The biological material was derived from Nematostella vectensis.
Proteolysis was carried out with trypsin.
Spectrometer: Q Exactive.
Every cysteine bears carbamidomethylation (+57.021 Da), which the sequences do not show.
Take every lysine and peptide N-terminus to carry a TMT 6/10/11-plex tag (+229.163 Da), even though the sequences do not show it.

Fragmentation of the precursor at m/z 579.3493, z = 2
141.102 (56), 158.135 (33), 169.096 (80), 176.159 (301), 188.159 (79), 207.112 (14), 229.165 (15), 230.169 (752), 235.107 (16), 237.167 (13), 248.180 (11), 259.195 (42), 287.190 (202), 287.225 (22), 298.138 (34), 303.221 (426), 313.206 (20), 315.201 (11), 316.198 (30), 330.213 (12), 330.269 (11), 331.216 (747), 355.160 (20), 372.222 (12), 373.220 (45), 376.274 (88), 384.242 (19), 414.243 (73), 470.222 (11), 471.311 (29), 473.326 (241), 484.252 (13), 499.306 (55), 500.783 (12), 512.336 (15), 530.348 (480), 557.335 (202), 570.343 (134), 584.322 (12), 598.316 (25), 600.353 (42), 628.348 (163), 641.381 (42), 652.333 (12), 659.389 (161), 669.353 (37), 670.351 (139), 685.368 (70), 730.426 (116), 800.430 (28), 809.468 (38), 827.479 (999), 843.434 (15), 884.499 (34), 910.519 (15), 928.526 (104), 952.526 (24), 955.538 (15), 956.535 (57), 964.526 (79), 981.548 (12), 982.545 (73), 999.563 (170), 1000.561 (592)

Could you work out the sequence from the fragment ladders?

For precursor m/z 579.3493 and charge 2+: neutral mass 1156.684 Da.

The y series is read from the C-terminus and starts from water plus a proton (19.018):
y1 376.274: +357.256 = K(+229.16)
y2 473.326: +97.052 = P
y3 530.348: +57.022 = G
y4 659.389: +129.041 = E
y5 730.426: +71.037 = A
y6 827.479: +97.053 = P
Subtract the last y ion from the whole peptide (MH+): 330.21 = T with the terminal +229.16

The b series is read from the N-terminus and starts from a proton (1.007):
b1 331.216: +330.209 = T with the terminal +229.16
b3 499.306: +168.090 = possibly A + P (order not shown)
b4 628.348: +129.042 = E
b5 685.368: +57.020 = G
Whole peptide (MH+, less water) minus the last b ion: 454.31 = possibly K(+229.16) + P (order not shown)

Match: TPAEGPK, calculated mass 1156.686 Da.

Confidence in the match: 0.99
Fragment ions: 141.102 -> int(PA-CO), 169.096 -> int(PA), 230.169 -> intact tag, 298.138 -> int(PAE), 303.221 -> a1, 331.216 -> b1, 355.160 -> int(PAEG), 376.274 -> y1, 414.243 -> y6(2+), 471.311 -> a3, 473.326 -> y2, 499.306 -> b3, 512.336 -> y3-H2O, 530.348 -> y3, 570.343 -> precursor-H2O(2+), 600.353 -> a4, 628.348 -> b4, 641.381 -> y4-H2O, 659.389 -> y4, 685.368 -> b5, 730.426 -> y5, 809.468 -> y6-H2O, 827.479 -> y6